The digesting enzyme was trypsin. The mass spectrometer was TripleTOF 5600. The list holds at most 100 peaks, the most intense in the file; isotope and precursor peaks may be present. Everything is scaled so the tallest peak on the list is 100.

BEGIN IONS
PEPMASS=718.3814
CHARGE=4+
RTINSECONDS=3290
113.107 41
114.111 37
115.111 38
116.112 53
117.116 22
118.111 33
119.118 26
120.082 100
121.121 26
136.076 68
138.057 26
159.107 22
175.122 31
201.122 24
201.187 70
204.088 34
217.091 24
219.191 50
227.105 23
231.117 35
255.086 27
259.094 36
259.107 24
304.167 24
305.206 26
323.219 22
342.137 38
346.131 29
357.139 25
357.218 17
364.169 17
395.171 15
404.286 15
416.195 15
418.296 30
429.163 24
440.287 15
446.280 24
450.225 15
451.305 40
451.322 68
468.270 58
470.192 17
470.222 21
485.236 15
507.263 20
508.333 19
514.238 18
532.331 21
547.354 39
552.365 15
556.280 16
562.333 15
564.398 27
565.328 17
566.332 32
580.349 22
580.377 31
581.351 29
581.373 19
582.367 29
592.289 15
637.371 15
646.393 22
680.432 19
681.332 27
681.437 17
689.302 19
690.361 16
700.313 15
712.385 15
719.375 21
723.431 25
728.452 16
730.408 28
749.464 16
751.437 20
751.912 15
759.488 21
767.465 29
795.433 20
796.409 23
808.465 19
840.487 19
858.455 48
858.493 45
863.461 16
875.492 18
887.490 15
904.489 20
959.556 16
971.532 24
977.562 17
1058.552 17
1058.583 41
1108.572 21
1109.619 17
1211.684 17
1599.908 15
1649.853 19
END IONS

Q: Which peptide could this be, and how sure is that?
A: (itraq8)-YLVSPEDIFTDEVSIGAFHAISR
How sure: very strong

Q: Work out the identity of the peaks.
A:
mz,ion
136.076,Y immonium
468.270,b1+
116.112,reporter
858.455,y8+
1058.583,y10+
113.107,reporter
115.111,reporter
114.111,reporter
118.111,reporter
175.122,y1+
581.351,b2+
767.465,b4+
730.408,y6+
121.121,reporter
119.118,reporter
446.280,y4+
971.532,y9+
429.163,int(SPED)
117.116,reporter
1108.572,b7+
680.432,b3+
1649.853,y15+
565.328,y5-H2O+
357.218,y3-H2O+
681.437,b3+ isotope
749.464,b4-H2O+
712.385,y6-H2O+
440.287,a1+

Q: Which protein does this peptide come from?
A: Subtilisin-like protease (Ahy_A04g017840, A0A445DC69), residues 313 to 335.